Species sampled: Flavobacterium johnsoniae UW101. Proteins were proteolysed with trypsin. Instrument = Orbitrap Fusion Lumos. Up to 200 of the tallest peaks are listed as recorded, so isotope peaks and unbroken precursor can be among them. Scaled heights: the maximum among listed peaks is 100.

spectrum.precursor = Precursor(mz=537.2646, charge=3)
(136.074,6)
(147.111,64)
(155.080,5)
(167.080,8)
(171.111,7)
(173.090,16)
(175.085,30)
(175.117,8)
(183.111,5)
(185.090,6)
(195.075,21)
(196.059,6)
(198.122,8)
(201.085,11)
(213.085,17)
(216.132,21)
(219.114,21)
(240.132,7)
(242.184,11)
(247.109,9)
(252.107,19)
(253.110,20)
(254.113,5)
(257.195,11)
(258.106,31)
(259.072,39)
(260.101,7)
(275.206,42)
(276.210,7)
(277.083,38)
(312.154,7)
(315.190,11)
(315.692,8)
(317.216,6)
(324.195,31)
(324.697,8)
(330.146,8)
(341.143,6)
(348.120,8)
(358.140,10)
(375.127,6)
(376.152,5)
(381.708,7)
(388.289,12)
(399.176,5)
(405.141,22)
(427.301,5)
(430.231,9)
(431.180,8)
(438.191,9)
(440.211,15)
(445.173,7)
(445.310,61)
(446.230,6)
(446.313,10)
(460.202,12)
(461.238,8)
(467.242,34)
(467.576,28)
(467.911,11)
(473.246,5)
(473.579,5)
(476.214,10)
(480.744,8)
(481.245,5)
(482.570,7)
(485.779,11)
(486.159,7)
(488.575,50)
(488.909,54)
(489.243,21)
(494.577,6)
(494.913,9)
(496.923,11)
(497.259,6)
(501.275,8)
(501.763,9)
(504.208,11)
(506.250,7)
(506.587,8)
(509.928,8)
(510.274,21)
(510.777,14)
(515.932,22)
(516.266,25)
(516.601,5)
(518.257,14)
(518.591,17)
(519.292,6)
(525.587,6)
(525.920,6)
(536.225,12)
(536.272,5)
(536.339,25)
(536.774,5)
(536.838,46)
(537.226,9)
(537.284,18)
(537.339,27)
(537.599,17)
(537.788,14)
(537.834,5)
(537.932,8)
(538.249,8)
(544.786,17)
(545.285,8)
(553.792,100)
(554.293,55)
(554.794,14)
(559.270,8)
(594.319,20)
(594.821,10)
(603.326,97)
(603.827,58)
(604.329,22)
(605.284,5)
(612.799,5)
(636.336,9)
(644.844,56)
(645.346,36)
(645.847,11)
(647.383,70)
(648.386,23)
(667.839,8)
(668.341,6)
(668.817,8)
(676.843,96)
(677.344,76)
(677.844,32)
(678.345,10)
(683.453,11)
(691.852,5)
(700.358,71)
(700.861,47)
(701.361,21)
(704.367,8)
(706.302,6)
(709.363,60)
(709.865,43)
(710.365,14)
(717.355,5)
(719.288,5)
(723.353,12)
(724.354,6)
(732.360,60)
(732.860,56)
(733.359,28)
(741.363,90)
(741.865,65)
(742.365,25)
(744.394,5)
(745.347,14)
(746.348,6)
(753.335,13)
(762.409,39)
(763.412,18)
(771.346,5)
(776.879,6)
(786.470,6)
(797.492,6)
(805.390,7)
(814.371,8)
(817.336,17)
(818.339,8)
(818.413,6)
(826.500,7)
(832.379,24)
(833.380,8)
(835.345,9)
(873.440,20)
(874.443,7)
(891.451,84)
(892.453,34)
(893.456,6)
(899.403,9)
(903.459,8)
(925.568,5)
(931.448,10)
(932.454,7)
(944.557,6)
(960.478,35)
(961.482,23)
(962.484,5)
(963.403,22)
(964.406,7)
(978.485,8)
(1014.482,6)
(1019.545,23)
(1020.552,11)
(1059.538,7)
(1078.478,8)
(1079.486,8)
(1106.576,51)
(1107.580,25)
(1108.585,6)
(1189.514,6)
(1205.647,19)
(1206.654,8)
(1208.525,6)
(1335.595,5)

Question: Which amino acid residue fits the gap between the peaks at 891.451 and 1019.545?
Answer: The gap comes to 128.094. The residue that fits is lysine (K), residue mass 128.095.

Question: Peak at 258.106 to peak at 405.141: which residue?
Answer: The peaks are 147.035 apart, matching methionine (M) with oxidation with residue mass 147.035.

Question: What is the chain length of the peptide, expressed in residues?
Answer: Peptide length = 14 residues.

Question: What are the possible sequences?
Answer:
1) GAEM(+15.99)VSKEDW(+15.99)GLKK - high, 90%

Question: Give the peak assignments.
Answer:
m/z 147.111: y1
m/z 275.206: y2
m/z 388.289: y3
m/z 445.310: y4
m/z 647.383: y5
m/z 324.195: y5++
m/z 762.409: y6
m/z 381.708: y6++
m/z 891.451: y7
m/z 446.230: y7++
m/z 1019.545: y8
m/z 510.274: y8++
m/z 1106.576: y9
m/z 553.792: y9++
m/z 1205.647: y10
m/z 603.326: y10++
m/z 676.843: y11++
m/z 741.363: y12++
m/z 494.577: y12+++
m/z 776.879: y13++
m/z 518.257: y13+++
m/z 258.106: b3
m/z 405.141: b4
m/z 504.208: b5
m/z 963.403: b9
m/z 257.195: y2-H2O
m/z 427.301: y4-H2O
m/z 744.394: y6-H2O
m/z 873.440: y7-H2O
m/z 501.275: y8-H2O++
m/z 501.763: y8-NH3++
m/z 544.786: y9-H2O++
m/z 594.319: y10-H2O++
m/z 644.844: y11-CH4SO++
m/z 667.839: y11-H2O++
m/z 709.363: y12-CH4SO++
m/z 732.360: y12-H2O++
m/z 341.143: b4-CH4SO
m/z 440.211: b5-CH4SO
m/z 899.403: b9-CH4SO
m/z 476.214: a5
m/z 515.932: parent-CH4SO+++
m/z 805.390: parent++
m/z 171.111: internal GL
m/z 173.090: internal AE-CO
m/z 198.122: internal SK-H2O
m/z 201.085: internal AE
m/z 216.132: internal SK
m/z 219.114: internal M(+15.99)V-CO
m/z 242.184: internal LK
m/z 247.109: internal M(+15.99)V
m/z 259.072: internal EM(+15.99)-H2O
m/z 260.101: internal W(+15.99)G
m/z 277.083: internal EM(+15.99)
m/z 348.120: internal AEM(+15.99)
m/z 358.140: internal EM(+15.99)V-H2O
m/z 375.127: internal DW(+15.99)G
m/z 376.152: internal EM(+15.99)V
m/z 460.202: internal SKED
m/z 276.210: y2 13C
m/z 324.697: y5++ 13C
m/z 446.313: y4 13C
m/z 494.913: y12+++ 13C
m/z 510.777: y8++ 13C
m/z 516.266: parent-CH4SO+++ 13C
m/z 516.601: parent-CH4SO+++ 13C2
m/z 518.591: y13+++ 13C
m/z 545.285: y9-H2O++ 13C
m/z 554.293: y9++ 13C
m/z 554.794: y9++ 13C2
m/z 594.821: y10-H2O++ 13C
m/z 603.827: y10++ 13C
m/z 604.329: y10++ 13C2
m/z 645.346: y11-CH4SO++ 13C
m/z 645.847: y11-CH4SO++ 13C2
m/z 648.386: y5 13C
m/z 668.341: y11-H2O++ 13C
m/z 677.344: y11++ 13C
m/z 677.844: y11++ 13C2
m/z 678.345: y11++ 13C3
m/z 709.865: y12-CH4SO++ 13C
m/z 710.365: y12-CH4SO++ 13C2
m/z 732.860: y12-H2O++ 13C
m/z 733.359: y12-H2O++ 13C2
m/z 741.865: y12++ 13C
m/z 742.365: y12++ 13C2
m/z 763.412: y6 13C
m/z 874.443: y7-H2O 13C
m/z 892.453: y7 13C
m/z 893.456: y7 13C2
m/z 964.406: b9 13C
m/z 1020.552: y8 13C
m/z 1107.580: y9 13C
m/z 1108.585: y9 13C2
m/z 1206.654: y10 13C